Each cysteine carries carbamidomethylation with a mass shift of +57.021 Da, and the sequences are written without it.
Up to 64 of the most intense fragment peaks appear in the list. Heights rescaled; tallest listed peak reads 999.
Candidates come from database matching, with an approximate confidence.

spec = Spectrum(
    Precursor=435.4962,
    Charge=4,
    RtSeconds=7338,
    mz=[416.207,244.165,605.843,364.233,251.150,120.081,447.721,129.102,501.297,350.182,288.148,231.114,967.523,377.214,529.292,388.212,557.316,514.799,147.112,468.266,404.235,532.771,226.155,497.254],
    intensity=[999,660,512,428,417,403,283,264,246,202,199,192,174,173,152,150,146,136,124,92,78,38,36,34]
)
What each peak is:
y1	147.112
y2	244.165
y10^2+	557.316
y11^2+	605.843
y11^3+	404.235
b2	288.148
b3	416.207
b4	529.292
y1-H2O	129.102
y2-H2O	226.155
a3	388.212
a4	501.297
Call: RMQLPAELRAEVTPK
Assignment confidence: 0.90
Formula: C75H131N23O22S
Error: -0.2 ppm
Cleavages seen: 6 of 14
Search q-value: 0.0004
Species: Pseudomonas putida

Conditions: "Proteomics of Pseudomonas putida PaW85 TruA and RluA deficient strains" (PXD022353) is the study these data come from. Sample source (organism): Pseudomonas putida KT2440. Sample conditions: strain: PaW85 (KT2440 isogenic); material: whole cells; genotype: wild type; medium: M9 glucose + casamino acids; time: mid-log phase. Cleaved with trypsin. The peptides were measured on LTQ Orbitrap XL.